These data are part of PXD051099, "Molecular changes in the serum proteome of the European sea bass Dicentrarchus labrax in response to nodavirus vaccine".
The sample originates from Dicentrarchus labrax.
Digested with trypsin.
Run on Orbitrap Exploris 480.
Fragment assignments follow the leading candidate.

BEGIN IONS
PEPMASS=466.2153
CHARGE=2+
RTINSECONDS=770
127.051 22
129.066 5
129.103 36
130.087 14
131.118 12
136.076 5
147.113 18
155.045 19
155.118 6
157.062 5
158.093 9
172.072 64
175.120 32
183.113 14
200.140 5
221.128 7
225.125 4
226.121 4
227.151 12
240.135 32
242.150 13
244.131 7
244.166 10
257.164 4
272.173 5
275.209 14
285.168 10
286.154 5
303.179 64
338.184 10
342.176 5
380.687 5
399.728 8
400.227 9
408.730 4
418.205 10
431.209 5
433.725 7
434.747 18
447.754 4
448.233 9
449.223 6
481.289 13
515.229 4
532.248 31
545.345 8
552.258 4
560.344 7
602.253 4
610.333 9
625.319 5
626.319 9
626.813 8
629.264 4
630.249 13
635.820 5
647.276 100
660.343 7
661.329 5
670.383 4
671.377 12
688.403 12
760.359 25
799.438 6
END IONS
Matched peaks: 155.045 b2-NH3; 158.093 y1-NH3; 172.072 b2; 175.120 y1; 257.164 a3; 286.154 y2-NH3; 303.179 y2; 380.687 y6^2; 418.205 y3; 532.248 y4; 630.249 y5-NH3; 647.276 y5; 760.359 y6
Best hit: GNIDNDQR [0.99]
Molecular formula: C35H58N14O16
Monoisotopic mass: 930.4155 Da
Mass error: +0.6 ppm
Intensity explained: 45%
Bonds covered: 6 of 7
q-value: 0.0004
From protein: Anaphylatoxin-like domain-containing protein (LOC127354389, A0A8C4HNA4)
Position in protein: 1468-1475
Organism: Dicentrarchus labrax
Precursor neutral mass: 930.416 Da
Likely co-fragmented peptide: GARPVEQGNRADK, 3+, precursor 466.58. Ions: 129.066 b2; 147.113 y1; 285.168 b3; 481.289 b5; 610.333 b6; 660.343 y6